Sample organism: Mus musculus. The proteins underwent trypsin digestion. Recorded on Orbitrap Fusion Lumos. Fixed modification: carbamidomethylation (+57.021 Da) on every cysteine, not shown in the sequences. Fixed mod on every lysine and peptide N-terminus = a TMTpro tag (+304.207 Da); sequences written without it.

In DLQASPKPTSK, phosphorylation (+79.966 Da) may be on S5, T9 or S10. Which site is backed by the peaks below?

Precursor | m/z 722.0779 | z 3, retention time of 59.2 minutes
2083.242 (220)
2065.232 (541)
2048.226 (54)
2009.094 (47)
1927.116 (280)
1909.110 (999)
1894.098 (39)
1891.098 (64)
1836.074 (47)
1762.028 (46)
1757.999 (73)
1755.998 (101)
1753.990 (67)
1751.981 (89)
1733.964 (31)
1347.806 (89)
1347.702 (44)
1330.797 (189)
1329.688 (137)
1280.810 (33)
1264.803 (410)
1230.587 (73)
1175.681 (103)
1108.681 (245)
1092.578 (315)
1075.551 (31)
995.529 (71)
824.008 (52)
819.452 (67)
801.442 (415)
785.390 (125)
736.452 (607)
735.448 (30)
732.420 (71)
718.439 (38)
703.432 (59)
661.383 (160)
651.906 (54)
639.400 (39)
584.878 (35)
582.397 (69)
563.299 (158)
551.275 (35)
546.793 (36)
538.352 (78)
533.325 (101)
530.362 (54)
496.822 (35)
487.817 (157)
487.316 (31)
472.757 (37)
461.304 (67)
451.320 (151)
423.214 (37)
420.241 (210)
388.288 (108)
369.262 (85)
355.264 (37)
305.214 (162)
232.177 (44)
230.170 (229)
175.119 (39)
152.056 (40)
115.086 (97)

The site is S5: DLQAS[+79.9663]PKPTSK. Fits S5, not T9: y5++ at 584.878, y3 at 639.400 and y4 at 736.452. Checked against y2 at 538.352, y3 at 639.400 and y4 at 736.452: S5 fits, no fit for S10.

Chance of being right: 0.99
Interpreted peaks:
305.214	intact tag
420.241	b1
451.320	y1
533.325	b2
538.352	y2
584.878	y5++
639.400	y3
661.383	b3
703.432	y8-H3PO4++
718.439	y4-H2O
732.420	b4
736.452	y4
801.442	b5-H3PO4
824.008	y10-H3PO4++
1330.797	b7-H3PO4